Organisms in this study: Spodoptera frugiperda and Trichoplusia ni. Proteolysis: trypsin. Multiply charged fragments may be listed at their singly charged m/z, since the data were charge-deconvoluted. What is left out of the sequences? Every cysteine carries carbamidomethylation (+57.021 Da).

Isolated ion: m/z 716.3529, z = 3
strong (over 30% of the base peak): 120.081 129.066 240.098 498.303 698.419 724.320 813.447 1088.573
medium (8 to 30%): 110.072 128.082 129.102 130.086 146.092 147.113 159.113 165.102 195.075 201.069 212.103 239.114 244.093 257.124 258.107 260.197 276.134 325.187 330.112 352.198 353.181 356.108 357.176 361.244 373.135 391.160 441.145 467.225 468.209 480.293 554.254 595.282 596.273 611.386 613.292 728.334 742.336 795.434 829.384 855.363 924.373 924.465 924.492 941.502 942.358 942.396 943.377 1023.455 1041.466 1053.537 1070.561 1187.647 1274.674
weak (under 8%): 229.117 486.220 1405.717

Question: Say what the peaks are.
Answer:
- imm H, 110.072
- imm F, 120.081
- y_1-H2O, 129.102
- y_1-NH3, 130.086
- y_1, 147.113
- int LD, 229.117
- b_2-H2O, 239.114
- b_2-NH3, 240.098
- int DQ, 244.093
- b_2, 257.124
- int QE, 258.107
- y_2, 260.197
- int FQ, 276.134
- b_3-H2O, 352.198
- b_3-NH3, 353.181
- int QLD, 357.176
- y_3, 361.244
- int DQE, 373.135
- int FQD, 391.160
- b_4-H2O, 467.225
- b_4-NH3, 468.209
- y_4-H2O, 480.293
- int LDQE, 486.220
- y_4, 498.303
- b_5-H2O, 595.282
- b_5-NH3, 596.273
- y_5, 611.386
- b_5, 613.292
- y_6, 698.419
- b_6-H2O, 724.320
- b_6, 742.336
- y_7-H2O, 795.434
- y_7, 813.447
- b_7-H2O, 855.363
- y_8, 941.502
- b_8-H2O, 942.396
- b_8-NH3, 943.377
- b_9-H2O, 1041.466
- y_9-H2O, 1070.561
- y_9, 1088.573
- y_10, 1187.647
- y_11, 1274.674
- y_12, 1405.717

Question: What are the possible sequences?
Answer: QQLDQEMSVFQDSLHTLK [0.99]

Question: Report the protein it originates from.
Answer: Prefoldin subunit 5 (LOC118269996, A0A2H1W8K1, Spodoptera frugiperda), residues 30 to 47.

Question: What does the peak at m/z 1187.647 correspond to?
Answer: You are looking at y_10 at m/z 1187.647, which corresponds to the last 10 residues (VFQDSLHTLK), charge 1+.

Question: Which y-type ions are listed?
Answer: y1, y2, y3, y4, y5, y6, y7, y8, y9, y10, y11 and y12.

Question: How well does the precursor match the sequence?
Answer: m/z calculated: 716.3528. Resulting error: +0.2 ppm.